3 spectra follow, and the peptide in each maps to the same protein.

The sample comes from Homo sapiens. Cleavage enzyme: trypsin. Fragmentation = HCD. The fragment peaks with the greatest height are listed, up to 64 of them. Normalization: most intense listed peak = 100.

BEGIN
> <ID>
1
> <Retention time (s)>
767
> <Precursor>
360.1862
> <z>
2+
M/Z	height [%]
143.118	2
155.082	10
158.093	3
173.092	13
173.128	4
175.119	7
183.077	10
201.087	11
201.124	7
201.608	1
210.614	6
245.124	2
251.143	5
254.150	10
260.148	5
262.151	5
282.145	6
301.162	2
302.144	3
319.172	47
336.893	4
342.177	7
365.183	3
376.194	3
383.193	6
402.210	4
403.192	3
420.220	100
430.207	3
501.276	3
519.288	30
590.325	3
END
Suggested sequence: EAVTGSR, probability 0.99
Assigned peaks: 420.220 y4 | 319.172 y3 | 519.288 y5 | 173.092 a2 | 201.087 b2 | 183.077 b2-H2O | 175.119 y1 | 201.124 internal-VT | 383.193 b4-H2O | 282.145 b3-H2O | 210.614 y4^2 | 251.143 y5-H2O^2 | 262.151 y2 | 260.148 y5^2 | 402.210 y4-H2O | 173.128 internal-VT-CO | 590.325 y6 | 403.192 y4-NH3 | 302.144 y3-NH3 | 501.276 y5-H2O | 158.093 y1-NH3 | 245.124 y2-NH3 | 301.162 y3-H2O | 201.608 y4-H2O^2

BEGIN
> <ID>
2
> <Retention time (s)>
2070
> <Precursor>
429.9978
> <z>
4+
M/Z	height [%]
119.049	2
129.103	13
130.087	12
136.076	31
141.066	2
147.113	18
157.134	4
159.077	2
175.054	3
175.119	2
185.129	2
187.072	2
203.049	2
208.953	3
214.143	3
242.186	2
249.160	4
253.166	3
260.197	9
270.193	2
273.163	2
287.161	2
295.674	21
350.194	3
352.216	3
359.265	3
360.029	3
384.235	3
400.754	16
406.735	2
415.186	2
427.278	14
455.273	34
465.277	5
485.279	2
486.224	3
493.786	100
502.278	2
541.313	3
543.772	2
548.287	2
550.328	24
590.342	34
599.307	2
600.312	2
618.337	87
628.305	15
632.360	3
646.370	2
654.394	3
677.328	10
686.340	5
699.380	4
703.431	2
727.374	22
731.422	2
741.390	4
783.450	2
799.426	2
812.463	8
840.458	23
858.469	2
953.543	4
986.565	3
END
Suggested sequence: LRGGAYIGEGRVEVLK, probability 0.99
Assigned peaks: 493.786 y9^2 | 618.337 b6 | 590.342 a6 | 455.273 b5 | 136.076 imm(Y) | 550.328 y10^2 | 147.113 y1 | 400.754 y7^2 | 427.278 a5 | 129.103 y1-H2O | 130.087 y1-NH3 | 260.197 y2 | 465.277 y8^2 | 384.235 b4 | 253.166 b2-NH3 | 359.265 y3 | 986.565 y9 | 159.077 internal-GE-CO | 187.072 internal-GE | 703.431 a7 | 270.193 b2 | 242.186 y2-H2O | 731.422 b7

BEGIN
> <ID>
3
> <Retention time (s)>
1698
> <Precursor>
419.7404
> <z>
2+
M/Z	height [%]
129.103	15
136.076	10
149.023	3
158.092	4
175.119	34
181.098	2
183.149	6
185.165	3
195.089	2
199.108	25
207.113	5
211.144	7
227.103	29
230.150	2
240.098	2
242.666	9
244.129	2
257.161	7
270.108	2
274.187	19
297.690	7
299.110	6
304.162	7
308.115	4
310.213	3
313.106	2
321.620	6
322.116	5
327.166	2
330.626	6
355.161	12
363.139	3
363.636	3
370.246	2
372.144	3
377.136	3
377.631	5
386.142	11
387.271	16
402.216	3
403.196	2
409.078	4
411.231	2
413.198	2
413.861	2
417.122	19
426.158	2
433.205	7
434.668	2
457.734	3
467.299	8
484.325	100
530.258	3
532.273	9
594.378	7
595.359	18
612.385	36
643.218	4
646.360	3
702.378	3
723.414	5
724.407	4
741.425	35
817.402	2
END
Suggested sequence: PEQPLVR, probability 0.99
Assigned peaks: 484.325 y4 | 612.385 y5 | 741.425 y6 | 175.119 y1 | 227.103 b2 | 199.108 a2 | 274.187 y2 | 595.359 y5-NH3 | 387.271 y3 | 355.161 b3 | 242.666 y4^2 | 467.299 y4-NH3 | 211.144 internal-PL | 257.161 y2-NH3 | 183.149 internal-PL-CO | 723.414 y6-H2O | 158.092 y1-NH3 | 646.360 b6-H2O | 310.213 internal-PLV | 370.246 y3-NH3 | 327.166 a3 | 411.231 p-NH3^2

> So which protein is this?
Lysyl oxidase homolog 2 (LOXL2, Q9Y4K0).

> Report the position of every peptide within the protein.
PEQPLVR (321-327), LRGGAYIGEGRVEVLK (328-343), EAVTGSR (374-380).

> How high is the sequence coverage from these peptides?
Out of 774 residues, 30; that is 4%.